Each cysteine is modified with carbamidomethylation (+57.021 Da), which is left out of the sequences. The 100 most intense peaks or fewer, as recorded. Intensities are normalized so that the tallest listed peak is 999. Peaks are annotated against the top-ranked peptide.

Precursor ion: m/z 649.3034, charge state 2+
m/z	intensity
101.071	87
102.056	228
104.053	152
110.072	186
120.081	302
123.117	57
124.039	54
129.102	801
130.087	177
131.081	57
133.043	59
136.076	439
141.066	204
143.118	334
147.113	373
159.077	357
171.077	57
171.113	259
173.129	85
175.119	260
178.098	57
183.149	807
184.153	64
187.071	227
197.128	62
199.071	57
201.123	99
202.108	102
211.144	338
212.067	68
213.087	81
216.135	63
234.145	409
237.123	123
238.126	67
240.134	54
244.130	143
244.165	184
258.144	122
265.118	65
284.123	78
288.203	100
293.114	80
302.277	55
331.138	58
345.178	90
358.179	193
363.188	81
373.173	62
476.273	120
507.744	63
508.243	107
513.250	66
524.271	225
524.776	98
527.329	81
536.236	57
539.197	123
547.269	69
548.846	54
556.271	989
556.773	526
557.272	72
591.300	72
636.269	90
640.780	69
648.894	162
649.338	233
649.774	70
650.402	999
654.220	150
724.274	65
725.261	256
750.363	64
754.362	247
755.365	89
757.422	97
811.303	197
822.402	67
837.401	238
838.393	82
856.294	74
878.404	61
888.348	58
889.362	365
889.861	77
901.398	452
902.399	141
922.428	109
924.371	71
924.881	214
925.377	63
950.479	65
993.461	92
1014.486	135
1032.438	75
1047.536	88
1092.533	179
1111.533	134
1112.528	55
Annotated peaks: 147.113 y1 +K; 234.145 y2 +S; 363.188 y3 +E; 476.273 y4 +I; 591.300 y5 +D; 754.362 y6 +Y; 901.398 y7 +M[Oxidation]; 1014.486 y8 +I; 507.744 y8++; 1111.533 y9 +P; 556.271 y9++; 187.071 b2 +GE; 284.123 b3 +P; 129.102 y1-H2O; 130.087 y1-NH3; 216.135 y2-H2O; 345.178 y3-H2O; 837.401 y7-CH4SO; 950.479 y8-CH4SO; 1047.536 y9-CH4SO; 524.271 y9-CH4SO++; 547.269 y9-H2O++; 159.077 a2; 358.179 internal PIM[Oxidation]; 636.269 internal PIM[Oxidation]YD; 102.056 E immonium; 104.053 M immonium; 136.076 Y immonium; 524.776 y9-CH4SO++ isotope; 556.773 y9++ isotope; 557.272 y9++ 2nd isotope; 755.365 y6 isotope; 902.399 y7 isotope; 1112.528 y9 isotope
ID: GEPIM[Oxidation]YDIESK - almost certain, 99%
Monoisotopic mass: 1296.5908 Da
Error: +1.1 ppm
Explained intensity: 45%
Cleavages seen: 9 of 10
Measured neutral mass: 1296.592 Da

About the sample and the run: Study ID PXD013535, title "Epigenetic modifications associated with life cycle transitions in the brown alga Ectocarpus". The sample comes from Ectocarpus siliculosus. Conditions of this sample: strain: Ec32; material: histones from isolated nuclei; extract: acid-extracted histones, SDS-PAGE gel band, protease digest. enzyme=trypsin. Precursors were fragmented using HCD; instrument: Q Exactive HF-X.